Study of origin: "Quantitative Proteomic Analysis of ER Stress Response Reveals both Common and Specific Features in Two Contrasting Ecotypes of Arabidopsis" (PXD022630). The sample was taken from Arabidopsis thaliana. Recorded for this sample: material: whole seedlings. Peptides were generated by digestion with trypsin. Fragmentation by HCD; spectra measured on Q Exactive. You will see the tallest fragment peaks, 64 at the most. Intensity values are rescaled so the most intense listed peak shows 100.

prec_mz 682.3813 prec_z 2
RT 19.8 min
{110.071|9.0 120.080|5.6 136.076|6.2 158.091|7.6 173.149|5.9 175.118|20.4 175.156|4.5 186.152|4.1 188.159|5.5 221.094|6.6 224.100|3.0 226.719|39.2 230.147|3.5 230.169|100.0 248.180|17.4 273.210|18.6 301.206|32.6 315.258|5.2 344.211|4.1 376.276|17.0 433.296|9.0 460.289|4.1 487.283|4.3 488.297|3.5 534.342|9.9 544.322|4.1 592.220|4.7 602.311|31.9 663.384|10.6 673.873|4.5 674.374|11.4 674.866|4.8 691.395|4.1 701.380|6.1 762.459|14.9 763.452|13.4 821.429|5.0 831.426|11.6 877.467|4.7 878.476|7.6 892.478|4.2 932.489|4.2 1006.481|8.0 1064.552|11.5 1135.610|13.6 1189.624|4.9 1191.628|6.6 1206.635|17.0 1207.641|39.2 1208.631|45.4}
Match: (tmt)-AWDVETGK(tmt)
Confidence: 99%
Alternative assignments: none
Calculated monoisotopic mass: 1362.7549 Da | Bonds covered: 7 of 7 | Measured neutral mass: 1362.748 Da | Order not fixed by the main ion series: none
Peak assignments: 376.276 is y1 | 433.296 is y2 | 534.342 is y3 | 663.384 is y4 | 762.459 is y5 | 301.206 is b1 | 487.283 is b2 | 602.311 is b3 | 701.380 is b4 | 273.210 is a1 | 673.873 is prec-NH3++ | 230.169 is whole tag | 763.452 is y5 13C